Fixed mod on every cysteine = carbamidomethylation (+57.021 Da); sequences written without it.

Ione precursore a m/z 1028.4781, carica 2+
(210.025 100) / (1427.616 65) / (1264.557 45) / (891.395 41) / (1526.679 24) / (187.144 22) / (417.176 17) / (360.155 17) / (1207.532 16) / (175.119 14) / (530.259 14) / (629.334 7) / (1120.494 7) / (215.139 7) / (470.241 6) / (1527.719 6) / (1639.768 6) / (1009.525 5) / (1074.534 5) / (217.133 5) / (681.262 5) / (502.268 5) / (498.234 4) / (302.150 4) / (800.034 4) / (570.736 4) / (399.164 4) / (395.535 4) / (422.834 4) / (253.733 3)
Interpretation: GPFDLVYGSTQPLGSSCDR
Match probability: 0.99
PTMs: only the fixed ones; Chemical formula: C88H134N24O31S; Calculated monoisotopic mass: 2054.9368 Da; Precursor error: +2.4 ppm; Explained intensity: 62%; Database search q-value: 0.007; Source protein: DNA (cytosine-5)-methyltransferase 3-like (Dnmt3l, Q9CWR8); Residues: 272-290; Specificity: one end was not made by the enzyme
Marked peaks:
175.119 → y1
302.150 → b3
360.155 → internal PFD
399.164 → b4-18
417.176 → b4
502.268 → a5
530.259 → b5
629.334 → b6
681.262 → y6
891.395 → y8
1120.494 → y10
1207.532 → y11
1264.557 → y12
1427.616 → y13
1526.679 → y14
1639.768 → y15

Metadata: Sample source (organism): Mus musculus. The study profiles post-translational modifications, especially lysine acetylation, of FLAG-tagged Dnmt3L immunoprecipitated from mouse embryonic stem cells. The aim is to find acetylated lysines that control Dnmt3L protein stability and the cells' developmental potential. A single gel-LC-MS/MS run is deposited. Conditions of this sample: strain: embryonic stem cells; material: FLAG immunoprecipitate, gel band near 50 kDa; extract: anti-FLAG immunoprecipitation, in-gel trypsin/LysC digest. Proteins were cut into peptides with trypsin. The data come from Q Exactive.